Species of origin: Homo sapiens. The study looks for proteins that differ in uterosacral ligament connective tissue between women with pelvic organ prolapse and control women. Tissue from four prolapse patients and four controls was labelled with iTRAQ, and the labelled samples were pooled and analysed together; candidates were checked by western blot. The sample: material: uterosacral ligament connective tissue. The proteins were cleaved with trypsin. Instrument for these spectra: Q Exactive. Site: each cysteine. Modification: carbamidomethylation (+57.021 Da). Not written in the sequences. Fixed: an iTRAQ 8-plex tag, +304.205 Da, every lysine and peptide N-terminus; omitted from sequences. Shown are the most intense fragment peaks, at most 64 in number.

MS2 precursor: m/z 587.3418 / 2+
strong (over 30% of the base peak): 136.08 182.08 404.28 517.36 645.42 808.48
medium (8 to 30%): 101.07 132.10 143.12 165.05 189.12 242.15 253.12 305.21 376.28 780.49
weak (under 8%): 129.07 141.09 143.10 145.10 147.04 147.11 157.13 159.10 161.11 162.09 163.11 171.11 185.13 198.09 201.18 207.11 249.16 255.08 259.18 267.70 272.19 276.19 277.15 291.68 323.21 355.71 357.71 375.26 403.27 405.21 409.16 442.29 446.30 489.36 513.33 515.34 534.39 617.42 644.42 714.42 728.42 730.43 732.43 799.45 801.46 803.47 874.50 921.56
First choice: VIQYLAY (prob. 0.98)
Molecular formula: C50[13C]7H88N11[15N]O14
Share of listed intensity explained: 67%
Bond coverage: 6 of 6
Protein: Myosin-9 (MYH9, P35579)
Taxon: Homo sapiens
Precursor neutral mass: 1172.669 Da
Termini: one end was not made by the enzyme
Labelled peaks: 101.07 = imm Q; 136.08 = imm Y; 157.13 = internal LA-CO; 182.08 = y1; 185.13 = internal LA; 242.15 = internal IQ; 249.16 = internal YL-CO; 253.12 = y2; 277.15 = internal YL; 305.21 = intact tag; 376.28 = a1; 404.28 = b1; 405.21 = internal IQY; 489.36 = a2; 517.36 = b2; 617.42 = a3; 645.42 = b3; 780.49 = a4; 808.48 = b4; 921.56 = b5